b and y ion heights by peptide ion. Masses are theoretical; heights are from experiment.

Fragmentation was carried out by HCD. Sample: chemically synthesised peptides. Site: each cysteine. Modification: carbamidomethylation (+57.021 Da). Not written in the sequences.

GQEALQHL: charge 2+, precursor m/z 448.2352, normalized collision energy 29
186.087	98	b2
269.161	100	y2
315.130	9	b3
397.219	22	y3
510.303	43	y4
581.341	56	y5
710.383	82	y6

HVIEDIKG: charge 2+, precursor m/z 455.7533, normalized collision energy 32
204.134	50	y2
237.135	90	b2
317.218	26	y3
350.219	22	b3
432.245	2	y4
479.261	10	b4
561.288	5	y5
594.288	100	b5
674.372	15	y6
707.372	17	b6
773.440	7	y7

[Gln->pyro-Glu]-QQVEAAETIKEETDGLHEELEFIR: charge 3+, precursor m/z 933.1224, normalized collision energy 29
175.119	35	y1
240.098	65	b2
288.203	9	y2
339.166	100	b3
435.271	30	y3
468.209	87	b4
536.775	82	y8 2+
539.246	80	b5
564.314	17	y4
610.283	39	b6
621.828	92	y10 2+
677.398	22	y5
679.341	8	y11 2+
729.865	6	y12 2+
739.326	10	b7
794.386	21	y13 2+
806.441	40	y6
858.907	28	y14 2+
922.955	80	y15 2+
931.942	17	b17 2+
935.483	76	y7
979.497	33	y16 2+
996.463	12	b18 2+
1030.021	66	y17 2+
1060.985	11	b19 2+
1072.542	46	y8
1094.542	41	y18 2+
1130.061	80	y19 2+
1165.579	73	y20 2+
1210.595	9	b11
1230.100	42	y21 2+
1242.648	26	y10
1279.635	8	y22 2+
1458.722	14	y12
1555.712	19	b14
1587.765	9	y13
1716.807	12	y14

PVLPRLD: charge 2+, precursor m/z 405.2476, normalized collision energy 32
197.128	47	b2
310.213	5	b3
403.230	5	y3
500.283	75	y4
613.367	100	y5
712.435	71	y6